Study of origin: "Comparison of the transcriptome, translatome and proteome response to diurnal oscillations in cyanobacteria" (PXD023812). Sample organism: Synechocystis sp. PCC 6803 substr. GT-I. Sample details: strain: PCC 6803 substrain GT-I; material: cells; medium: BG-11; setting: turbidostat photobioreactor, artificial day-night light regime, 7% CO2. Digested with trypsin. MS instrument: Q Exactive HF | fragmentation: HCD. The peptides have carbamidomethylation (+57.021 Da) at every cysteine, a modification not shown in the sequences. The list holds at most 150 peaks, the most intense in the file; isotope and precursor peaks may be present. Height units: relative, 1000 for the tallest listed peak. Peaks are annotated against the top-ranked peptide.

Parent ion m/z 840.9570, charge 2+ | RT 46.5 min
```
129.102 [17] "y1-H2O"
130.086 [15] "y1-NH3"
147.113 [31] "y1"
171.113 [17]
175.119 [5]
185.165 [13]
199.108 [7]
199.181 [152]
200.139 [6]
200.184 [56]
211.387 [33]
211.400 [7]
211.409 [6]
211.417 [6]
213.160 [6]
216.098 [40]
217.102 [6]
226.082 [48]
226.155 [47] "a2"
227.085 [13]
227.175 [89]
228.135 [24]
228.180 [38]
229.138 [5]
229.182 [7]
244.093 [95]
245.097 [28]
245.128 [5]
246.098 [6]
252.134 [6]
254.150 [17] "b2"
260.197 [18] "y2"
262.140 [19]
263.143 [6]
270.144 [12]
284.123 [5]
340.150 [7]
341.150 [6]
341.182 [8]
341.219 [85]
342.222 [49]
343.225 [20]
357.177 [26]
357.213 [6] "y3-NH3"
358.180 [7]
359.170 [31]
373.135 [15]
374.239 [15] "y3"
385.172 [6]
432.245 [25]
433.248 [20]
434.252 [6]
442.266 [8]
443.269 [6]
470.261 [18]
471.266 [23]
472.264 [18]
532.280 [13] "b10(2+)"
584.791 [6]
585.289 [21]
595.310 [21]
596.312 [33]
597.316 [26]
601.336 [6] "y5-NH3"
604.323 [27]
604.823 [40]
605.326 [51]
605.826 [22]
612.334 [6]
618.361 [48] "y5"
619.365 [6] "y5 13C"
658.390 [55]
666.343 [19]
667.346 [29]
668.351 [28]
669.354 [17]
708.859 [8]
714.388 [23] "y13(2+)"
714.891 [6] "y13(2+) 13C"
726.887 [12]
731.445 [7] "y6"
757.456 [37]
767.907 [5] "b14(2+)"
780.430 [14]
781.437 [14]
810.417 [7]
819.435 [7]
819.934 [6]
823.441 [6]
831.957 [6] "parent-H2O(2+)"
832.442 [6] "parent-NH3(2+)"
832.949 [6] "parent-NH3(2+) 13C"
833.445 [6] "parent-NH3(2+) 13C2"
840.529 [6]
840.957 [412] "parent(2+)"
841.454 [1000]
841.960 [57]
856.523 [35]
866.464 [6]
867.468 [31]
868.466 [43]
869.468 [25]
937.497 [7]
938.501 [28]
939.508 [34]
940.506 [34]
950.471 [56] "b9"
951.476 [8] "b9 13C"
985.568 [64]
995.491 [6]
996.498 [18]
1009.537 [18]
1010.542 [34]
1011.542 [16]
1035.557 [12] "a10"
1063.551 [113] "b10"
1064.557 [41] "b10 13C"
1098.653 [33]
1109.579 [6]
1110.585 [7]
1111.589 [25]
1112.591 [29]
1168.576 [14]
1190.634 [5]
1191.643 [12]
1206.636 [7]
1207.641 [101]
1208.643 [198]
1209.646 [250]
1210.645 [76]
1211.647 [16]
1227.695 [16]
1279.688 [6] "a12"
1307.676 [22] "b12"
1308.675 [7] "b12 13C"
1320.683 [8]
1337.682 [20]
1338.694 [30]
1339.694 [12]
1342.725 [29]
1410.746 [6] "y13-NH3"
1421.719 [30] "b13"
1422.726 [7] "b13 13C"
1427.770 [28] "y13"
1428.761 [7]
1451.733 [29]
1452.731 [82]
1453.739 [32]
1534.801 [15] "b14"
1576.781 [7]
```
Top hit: (+26.02)-NLPGREAGELPFNIK
Reliability: 35%
Measured neutral mass: 1679.899 Da